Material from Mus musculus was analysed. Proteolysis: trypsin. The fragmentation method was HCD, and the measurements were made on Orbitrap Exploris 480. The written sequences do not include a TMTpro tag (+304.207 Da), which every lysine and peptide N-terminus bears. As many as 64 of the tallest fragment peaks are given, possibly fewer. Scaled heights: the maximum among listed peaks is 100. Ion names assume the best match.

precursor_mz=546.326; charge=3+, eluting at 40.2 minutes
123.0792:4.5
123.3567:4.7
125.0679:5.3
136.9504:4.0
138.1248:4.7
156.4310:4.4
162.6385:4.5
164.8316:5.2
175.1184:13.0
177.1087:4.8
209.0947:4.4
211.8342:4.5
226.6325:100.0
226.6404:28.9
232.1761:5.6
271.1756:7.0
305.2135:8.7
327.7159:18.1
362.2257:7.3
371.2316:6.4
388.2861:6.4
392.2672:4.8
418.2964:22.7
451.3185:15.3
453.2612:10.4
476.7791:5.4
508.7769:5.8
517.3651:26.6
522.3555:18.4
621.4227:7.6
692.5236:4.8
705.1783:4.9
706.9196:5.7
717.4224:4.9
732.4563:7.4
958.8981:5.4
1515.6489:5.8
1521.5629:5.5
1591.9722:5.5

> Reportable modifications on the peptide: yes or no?
Yes. Modification list: oxidation on M5.

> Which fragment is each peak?
451.3185 is y1; 522.3555 is y2; 621.4227 is y3; 418.2964 is b1; 517.3651 is b2; 327.7159 is b3^2+; 371.2316 is b4^2+; 508.7769 is b6^2+; 732.4563 is y4-17; 362.2257 is b4-18^2+; 305.2135 is tag ion

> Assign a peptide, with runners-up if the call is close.
LVHSM(ox)QVAK - 99%